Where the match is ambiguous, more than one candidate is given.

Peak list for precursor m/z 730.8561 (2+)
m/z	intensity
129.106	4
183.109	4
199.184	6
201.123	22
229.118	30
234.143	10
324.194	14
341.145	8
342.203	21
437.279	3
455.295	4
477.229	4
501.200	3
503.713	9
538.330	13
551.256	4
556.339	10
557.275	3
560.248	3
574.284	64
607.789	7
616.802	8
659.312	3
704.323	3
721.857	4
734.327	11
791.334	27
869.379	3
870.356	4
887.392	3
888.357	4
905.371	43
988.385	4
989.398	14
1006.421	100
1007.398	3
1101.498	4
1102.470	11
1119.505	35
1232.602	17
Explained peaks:
a2	201.123
b2	229.118
y2	234.143
b3-H2O	324.194
int. PGGE	341.145
b3	342.203
b4-H2O	437.279
b4	455.295
y5	477.229
y10 2+	503.713
b5-H2O	538.330
y11-H2O 2+	551.256
b5	556.339
y11 2+	560.248
y6	574.284
y12-H2O 2+	607.789
y12 2+	616.802
precursor-H2O 2+	721.857
y7	734.327
y8	791.334
y9-NH3	888.357
y9	905.371
y10-NH3	989.398
y10	1006.421
y11-H2O	1101.498
y11-NH3	1102.470
y11	1119.505
y12	1232.602
ID: EVLLTNGC[Carbamidomethyl]PGGESK [0.99]
Molecular formula: C60H101N17O23S | Matched intensity: 92% | Bond coverage: 9 of 13 | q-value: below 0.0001 | Organism: Sus scrofa | Neutral mass: 1459.698 Da | Residues whose order the peaks leave open: E1-V2, G10-E12, S13-K14

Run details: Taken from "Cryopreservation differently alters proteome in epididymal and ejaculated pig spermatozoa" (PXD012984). Material from Sus scrofa domesticus was analysed. Sperm pellets extracted in urea/thiourea/CHAPS buffer, cleaned by 1D SDS-PAGE, in-gel trypsin digestion; nanoLC C18 180 min gradient on TripleTOF 5600, data-dependent acquisition for the spectral library and SWATH for quantification. Recorded for this sample: material: spermatozoa. The sample was digested using trypsin. The mass spectrometer was TripleTOF 5600.